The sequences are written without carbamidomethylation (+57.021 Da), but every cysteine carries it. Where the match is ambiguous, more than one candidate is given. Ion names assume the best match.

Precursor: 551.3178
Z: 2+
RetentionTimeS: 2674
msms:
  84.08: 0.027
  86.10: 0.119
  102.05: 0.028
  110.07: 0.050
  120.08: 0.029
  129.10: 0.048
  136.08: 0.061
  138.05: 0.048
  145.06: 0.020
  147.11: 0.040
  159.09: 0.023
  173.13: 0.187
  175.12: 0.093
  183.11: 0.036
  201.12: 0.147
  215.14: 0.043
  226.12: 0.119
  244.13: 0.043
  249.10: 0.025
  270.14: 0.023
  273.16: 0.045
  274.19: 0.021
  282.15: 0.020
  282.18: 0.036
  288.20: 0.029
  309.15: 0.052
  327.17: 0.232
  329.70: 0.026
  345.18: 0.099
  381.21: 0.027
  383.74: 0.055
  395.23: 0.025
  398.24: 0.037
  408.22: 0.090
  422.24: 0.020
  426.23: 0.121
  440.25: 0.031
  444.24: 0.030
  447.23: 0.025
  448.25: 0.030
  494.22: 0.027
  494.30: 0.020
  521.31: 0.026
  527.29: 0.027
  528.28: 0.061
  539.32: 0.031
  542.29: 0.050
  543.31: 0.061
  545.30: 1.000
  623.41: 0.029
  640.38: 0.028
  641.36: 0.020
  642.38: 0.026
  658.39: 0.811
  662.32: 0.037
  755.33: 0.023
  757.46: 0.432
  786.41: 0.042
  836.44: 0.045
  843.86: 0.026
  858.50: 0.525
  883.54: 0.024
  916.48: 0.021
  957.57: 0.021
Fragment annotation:
* 175.12 = y1
* 274.19 = y2
* 448.25 = y4
* 545.30 = y5
* 273.16 = y5 2+
* 658.39 = y6
* 329.70 = y6 2+
* 757.46 = y7
* 858.50 = y8
* 957.57 = y9
* 145.06 = b2
* 244.13 = b3
* 345.18 = b4
* 444.24 = b5
* 527.29 = y5-H2O
* 528.28 = y5-NH3
* 640.38 = y6-H2O
* 641.36 = y6-NH3
* 226.12 = b3-H2O
* 327.17 = b4-H2O
* 426.23 = b5-H2O
* 539.32 = b6-H2O
* 173.13 = int VT-CO
* 183.11 = int VT-H2O
* 201.12 = int VT
* 86.10 = Imm-L/I
Peptide: GSVTVLPSSVR
How sure: near certain, 99%
Also possible: none found
Modified residues: none; Theoretical neutral mass: 1100.6190 Da; Error: +1.9 ppm; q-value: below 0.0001; Protein's organism: Toxoplasma gondii; Measured neutral mass: 1100.621 Da

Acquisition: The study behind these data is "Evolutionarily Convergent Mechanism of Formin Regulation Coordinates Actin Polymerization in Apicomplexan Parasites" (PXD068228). Organism(s): Toxoplasma gondii ME49. The protease used was trypsin. Spectrometer: Orbitrap Eclipse.